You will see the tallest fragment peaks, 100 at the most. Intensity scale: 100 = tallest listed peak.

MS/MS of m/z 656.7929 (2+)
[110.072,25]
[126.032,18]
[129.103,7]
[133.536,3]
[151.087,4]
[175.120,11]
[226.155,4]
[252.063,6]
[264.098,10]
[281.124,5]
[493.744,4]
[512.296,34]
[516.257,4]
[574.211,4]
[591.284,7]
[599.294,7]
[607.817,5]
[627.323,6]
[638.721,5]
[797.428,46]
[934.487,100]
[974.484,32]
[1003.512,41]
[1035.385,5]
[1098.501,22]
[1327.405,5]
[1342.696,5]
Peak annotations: 175.120 = y1 +R | 512.296 = y4 +LHS | 627.323 = y5 +D | 797.428 = y7 +GI | 934.487 = y8 +H | 1003.512 = y9-H3PO4 | 281.124 = b3-H3PO4 | 110.072 = imm. H
Best candidate: NPS[+79.9663]HGIDLHSR
Reliability: very high
Mods: phosphorylation on S3
Molecular formula: C51H82N19O20P
Precursor error: -0.7 ppm
Cleavages seen: 5 of 10
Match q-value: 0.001
Source protein: Dedicator of cytokinesis protein 11-like (A0A913YNH9)
Location: 1552-1562
Stretches of unproven order: N1-S3, G5-I6, L8-S10

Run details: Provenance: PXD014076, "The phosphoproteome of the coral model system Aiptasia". The biological source of the sample is Exaiptasia diaphana. Experimental condition: material: whole anemones; extract: TiO2 phosphopeptide enrichment after high pH fractionation. Protein cleavage by trypsin. Multiply charged fragments may be listed at their singly charged m/z, since the data were charge-deconvoluted.